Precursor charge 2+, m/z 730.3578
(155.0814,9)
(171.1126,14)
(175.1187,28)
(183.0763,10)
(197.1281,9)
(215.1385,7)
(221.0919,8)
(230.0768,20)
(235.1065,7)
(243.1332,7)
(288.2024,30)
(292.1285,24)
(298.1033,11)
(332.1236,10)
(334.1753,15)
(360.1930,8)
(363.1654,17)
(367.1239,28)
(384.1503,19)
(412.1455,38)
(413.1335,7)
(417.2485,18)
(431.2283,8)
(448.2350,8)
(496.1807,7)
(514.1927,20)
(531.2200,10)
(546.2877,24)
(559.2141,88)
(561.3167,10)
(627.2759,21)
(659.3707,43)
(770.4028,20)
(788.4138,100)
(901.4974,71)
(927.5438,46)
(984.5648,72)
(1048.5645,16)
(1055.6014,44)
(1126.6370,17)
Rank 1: [Gln->pyro-Glu]-QADNFIELEELR [firm, 99%]
Molecular formula: C64H98N16O23 | Monoisotopic mass: 1458.6991 Da | Share of listed intensity explained: 59% | Taxon: Ruegeria pomeroyi | Residues whose order the peaks leave open: Q1-A2
Interpreted peaks:
175.1187 y1 +R
288.2024 y2 +L
417.2485 y3 +E
546.2877 y4 +E
659.3707 y5 +L
788.4138 y6 +E
901.4974 y7 +I
1048.5645 y8 +F
183.0763 b2 +[Gln->pyro-Glu]-QA
298.1033 b3 +D
412.1455 b4 +N
559.2141 b5 +F
770.4028 y6-H2O
155.0814 a2
384.1503 a4
531.2200 a5
215.1385 int(IE-CO)
230.0768 int(DN)
243.1332 int(IE)
Looks chimeric with: IGYAAGPVGLIAAMR, charge 2, m/z 730.41; its peaks: b2 171.1126, b3 334.1753, y4 448.2350, y5 561.3167, y9 927.5438, y10 984.5648, y11 1055.6014, y12 1126.6370

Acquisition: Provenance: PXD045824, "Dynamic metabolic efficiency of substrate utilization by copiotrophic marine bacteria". Species listed for the study: Alteromonas macleodii and Ruegeria pomeroyi DSS-3. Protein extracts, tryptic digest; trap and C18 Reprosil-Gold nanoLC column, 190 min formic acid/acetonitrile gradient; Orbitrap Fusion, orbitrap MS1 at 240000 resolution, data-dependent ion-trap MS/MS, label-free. Proteins were proteolysed with trypsin. The spectra were recorded on Orbitrap Fusion.